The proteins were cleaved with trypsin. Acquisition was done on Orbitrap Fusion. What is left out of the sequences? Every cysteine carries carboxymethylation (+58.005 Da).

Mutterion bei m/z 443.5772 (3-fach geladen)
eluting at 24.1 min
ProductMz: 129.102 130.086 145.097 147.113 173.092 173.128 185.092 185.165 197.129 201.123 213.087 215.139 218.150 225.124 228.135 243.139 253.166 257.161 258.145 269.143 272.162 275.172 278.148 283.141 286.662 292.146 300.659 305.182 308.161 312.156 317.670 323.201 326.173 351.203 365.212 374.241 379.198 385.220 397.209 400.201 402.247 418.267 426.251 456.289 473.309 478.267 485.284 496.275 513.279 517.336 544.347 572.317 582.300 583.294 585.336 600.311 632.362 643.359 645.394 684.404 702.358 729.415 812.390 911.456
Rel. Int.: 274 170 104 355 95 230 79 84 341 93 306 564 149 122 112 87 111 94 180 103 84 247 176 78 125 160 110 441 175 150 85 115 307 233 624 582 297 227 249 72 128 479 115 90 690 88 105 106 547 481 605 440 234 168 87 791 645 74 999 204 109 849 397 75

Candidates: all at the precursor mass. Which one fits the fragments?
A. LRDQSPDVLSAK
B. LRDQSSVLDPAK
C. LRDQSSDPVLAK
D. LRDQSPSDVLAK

Option: A; peptide: LRDQSPDVLSAK.

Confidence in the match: firm, 99%
Peaks accounted for: y7 (729.415), b5 (600.311), y6 (632.362), y7^2+ (365.212), b4 (513.279), y5 (517.336), y4 (418.267), y3 (305.182), a5 (572.317), b7 (812.390), y1 (147.113), int(PD) (213.087), y1-H2O (129.102), b5-H2O (582.300), b3 (385.220), y1-NH3 (130.086), b5-NH3^2+ (292.146), int(PDV) (312.156), y2 (218.150), b2-NH3 (253.166), b5^2+ (300.659), a4 (485.284), y2-NH3 (201.123), int(LSA) (272.162), int(SP) (185.092), b8 (911.456)